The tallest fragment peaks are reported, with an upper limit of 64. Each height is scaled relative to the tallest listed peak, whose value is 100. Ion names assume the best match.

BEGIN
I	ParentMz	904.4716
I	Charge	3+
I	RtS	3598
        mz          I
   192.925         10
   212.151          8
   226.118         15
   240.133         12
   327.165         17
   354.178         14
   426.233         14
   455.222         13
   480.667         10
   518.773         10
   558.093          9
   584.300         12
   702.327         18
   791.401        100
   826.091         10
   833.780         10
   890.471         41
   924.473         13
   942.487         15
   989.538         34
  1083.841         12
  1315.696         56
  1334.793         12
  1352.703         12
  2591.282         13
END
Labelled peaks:
y6: 791.401
y7: 890.471
y8: 989.538
y11: 1315.696
b4: 426.233
b9: 942.487
b11^2: 584.300
b2-18: 240.133
b9-18: 924.473
internal PQ: 226.118
internal TPQ: 327.165
internal PQQ: 354.178
internal TPQQ: 455.222
ID: EKPATNTVTPQQTPTQVVPEYQVR 90%
Mods: none | Theoretical neutral mass: 2710.3926 Da | Explained intensity: 73% | Cleavages seen: 7 of 23 | Source protein: Leucine rich pentatricopeptide repeat containing (LRPPRC, A0A671YBL8) | Location: 1059-1082 | Species: Sparus aurata | Precursor neutral mass: 2710.393 Da | Residues the ladder does not order: E1-A4, T5-T9, P10-Q11, Q12-T13, P14-Q16, P19-R24

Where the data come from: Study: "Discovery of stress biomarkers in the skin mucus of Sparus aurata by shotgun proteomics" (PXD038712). Organism: Sparus aurata. Conditions of this sample: material: skin mucus; treatment: hypoxia. The sample was digested using trypsin. Tandem mass spectra were obtained on Q Exactive.